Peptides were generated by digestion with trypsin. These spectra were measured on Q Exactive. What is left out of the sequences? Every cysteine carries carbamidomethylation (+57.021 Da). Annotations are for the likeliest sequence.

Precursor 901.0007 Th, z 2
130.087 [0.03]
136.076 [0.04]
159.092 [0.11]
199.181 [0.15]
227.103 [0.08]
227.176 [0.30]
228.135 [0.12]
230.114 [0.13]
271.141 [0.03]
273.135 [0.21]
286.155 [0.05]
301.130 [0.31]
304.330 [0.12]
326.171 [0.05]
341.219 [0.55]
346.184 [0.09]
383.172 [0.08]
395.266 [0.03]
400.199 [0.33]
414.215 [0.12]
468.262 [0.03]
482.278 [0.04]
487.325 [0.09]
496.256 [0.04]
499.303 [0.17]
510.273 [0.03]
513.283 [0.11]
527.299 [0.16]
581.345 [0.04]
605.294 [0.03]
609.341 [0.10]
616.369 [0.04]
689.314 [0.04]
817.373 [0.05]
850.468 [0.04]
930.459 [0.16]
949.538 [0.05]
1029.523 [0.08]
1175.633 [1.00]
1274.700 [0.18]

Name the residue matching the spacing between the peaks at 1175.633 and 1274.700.
The residue mass of valine (V) is 99.068, which matches the gap of 99.067.

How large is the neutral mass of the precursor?
The calculation (m/z − 1.00728) × 2 returns 1799.987 Da.

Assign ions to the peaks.
130.09 = y1-NH3, 159.09 = immonium W, 199.18 = a2, 227.10 = int(PE), 227.18 = b2, 228.14 = int(LN), 273.14 = int(NW-CO), 286.16 = int(WV), 301.13 = int(NW), 326.17 = int(VPE), 341.22 = b3, 400.20 = int(NWV), 414.22 = int(LNW), 487.33 = y4, 499.30 = a4, 510.27 = b4-NH3, 513.28 = int(LNWV), 527.30 = b4, 609.34 = b5-NH3, 616.37 = y5, 689.31 = int(PEVSFE), 850.47 = y7, 949.54 = y8, 1175.63 = y10, 1274.70 = y11

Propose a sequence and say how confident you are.
LLNWVPEVSFEQLVK (confident)

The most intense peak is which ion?
m/z 1175.633 corresponds to y10, i.e. the last 10 residues (PEVSFEQLVK), charge 1+.

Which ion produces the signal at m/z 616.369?
Peak at m/z 616.369, assigned y5: the last 5 residues (EQLVK), charge 1+.

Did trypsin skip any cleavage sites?
Missed cleavages: none.

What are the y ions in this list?
y4, y5, y7, y8, y10 and y11.